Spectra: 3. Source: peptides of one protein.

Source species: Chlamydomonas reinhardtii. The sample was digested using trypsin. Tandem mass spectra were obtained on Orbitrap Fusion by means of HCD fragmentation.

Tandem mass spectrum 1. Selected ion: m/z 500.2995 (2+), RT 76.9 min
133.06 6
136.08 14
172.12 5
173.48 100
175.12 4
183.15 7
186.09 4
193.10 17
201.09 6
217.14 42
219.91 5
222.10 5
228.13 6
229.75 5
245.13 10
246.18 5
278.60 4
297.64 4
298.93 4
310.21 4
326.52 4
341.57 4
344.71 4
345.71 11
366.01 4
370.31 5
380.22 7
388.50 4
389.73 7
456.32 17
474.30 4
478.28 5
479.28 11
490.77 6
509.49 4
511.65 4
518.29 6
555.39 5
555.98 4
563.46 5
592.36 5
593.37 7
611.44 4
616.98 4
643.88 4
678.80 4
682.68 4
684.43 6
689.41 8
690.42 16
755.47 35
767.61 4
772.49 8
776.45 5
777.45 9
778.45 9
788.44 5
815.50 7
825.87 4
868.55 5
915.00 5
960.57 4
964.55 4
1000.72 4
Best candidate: MLAEVPIVK, secure, 99%
Peak labels: 217.14 is a2, 245.13 is b2, 246.18 is y2, 310.21 is internal-VPI, 456.32 is y4, 555.39 is y5, 684.43 is y6, 755.47 is y7, 868.55 is y8

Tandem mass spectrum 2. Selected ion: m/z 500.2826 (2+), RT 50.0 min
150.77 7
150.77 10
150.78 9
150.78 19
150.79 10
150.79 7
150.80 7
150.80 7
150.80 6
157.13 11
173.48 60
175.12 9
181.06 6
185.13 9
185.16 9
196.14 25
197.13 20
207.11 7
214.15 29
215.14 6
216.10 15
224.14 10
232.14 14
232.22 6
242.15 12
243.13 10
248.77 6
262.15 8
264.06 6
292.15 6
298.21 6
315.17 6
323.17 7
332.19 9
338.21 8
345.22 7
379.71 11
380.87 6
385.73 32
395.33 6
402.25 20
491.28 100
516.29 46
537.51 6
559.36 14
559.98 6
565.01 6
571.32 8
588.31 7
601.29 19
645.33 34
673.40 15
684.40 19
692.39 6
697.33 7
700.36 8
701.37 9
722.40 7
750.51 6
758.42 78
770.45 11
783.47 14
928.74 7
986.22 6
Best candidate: QILENGIGR, secure, 99%
Peak labels: 175.12 is y1, 214.15 is a2, 215.14 is internal-LE-CO, 224.14 is b2-H2O, 232.14 is y2, 242.15 is b2, 243.13 is internal-LE, 323.17 is y6²⁺, 338.21 is b3-NH3, 345.22 is y3, 379.71 is y7²⁺, 402.25 is y4, 491.28 is parent-H2O²⁺, 516.29 is y5, 645.33 is y6, 758.42 is y7

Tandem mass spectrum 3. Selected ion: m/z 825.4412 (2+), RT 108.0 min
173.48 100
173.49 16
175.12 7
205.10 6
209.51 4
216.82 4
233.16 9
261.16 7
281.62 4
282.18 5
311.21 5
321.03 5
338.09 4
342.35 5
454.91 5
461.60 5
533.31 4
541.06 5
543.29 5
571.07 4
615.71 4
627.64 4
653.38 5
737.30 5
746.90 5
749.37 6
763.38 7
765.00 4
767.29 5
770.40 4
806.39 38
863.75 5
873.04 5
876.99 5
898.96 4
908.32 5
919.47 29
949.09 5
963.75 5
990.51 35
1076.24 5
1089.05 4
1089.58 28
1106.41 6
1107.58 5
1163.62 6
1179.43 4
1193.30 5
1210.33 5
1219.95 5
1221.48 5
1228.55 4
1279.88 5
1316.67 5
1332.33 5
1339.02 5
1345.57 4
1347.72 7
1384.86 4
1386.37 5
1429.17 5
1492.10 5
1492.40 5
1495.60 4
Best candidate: FGVGSLVALGGFQNQR, secure, 99%
Peak labels: 175.12 is y1, 205.10 is b2, 543.29 is b6-H2O, 749.37 is y6, 806.39 is y7, 919.47 is y8, 990.51 is y9, 1089.58 is y10

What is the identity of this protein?
CYTH domain-containing protein (CHLRE_16g662200v5, A0A2K3CTM8).

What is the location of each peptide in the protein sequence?
QILENGIGR (148-156), MLAEVPIVK (179-187), FGVGSLVALGGFQNQR (193-208).

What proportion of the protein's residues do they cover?
Covered: 34 of 275 residues = 12%.